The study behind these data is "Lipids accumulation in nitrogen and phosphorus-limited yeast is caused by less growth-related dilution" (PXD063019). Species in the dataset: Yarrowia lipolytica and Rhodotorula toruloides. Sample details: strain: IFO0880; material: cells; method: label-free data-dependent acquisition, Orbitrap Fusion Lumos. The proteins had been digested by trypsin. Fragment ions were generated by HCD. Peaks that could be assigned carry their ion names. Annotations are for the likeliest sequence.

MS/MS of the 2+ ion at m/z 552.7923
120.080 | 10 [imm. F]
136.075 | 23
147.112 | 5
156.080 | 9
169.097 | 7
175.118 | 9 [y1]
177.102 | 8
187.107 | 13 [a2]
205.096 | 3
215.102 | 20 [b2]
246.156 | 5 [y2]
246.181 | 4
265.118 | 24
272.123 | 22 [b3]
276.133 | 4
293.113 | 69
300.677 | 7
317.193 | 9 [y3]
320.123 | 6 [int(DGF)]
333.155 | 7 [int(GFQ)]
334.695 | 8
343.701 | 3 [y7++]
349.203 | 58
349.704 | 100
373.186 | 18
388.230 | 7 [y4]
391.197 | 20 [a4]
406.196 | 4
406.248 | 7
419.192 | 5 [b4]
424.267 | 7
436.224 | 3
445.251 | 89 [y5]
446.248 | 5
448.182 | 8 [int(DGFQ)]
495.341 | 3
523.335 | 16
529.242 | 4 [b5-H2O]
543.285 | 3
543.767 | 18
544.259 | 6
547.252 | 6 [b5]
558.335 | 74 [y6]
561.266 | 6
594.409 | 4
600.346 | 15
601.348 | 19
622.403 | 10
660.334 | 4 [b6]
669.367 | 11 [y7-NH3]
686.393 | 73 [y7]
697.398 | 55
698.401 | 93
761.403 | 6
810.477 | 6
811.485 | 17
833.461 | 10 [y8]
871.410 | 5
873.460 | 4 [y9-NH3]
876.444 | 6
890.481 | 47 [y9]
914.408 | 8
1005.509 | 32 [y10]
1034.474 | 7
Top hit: VDGFQLGAAAR - 99%
Mods: none
Mass error: -2.1 ppm
Bond coverage: 10 of 10
Observed mass: 1103.570 Da
Order not shown by the fragments: none
Further peaks fit a co-eluting peptide: YEIPPASIGR [z=2] - b2 293.11, b3 406.20, y6 600.35, y7 697.40, y8 810.48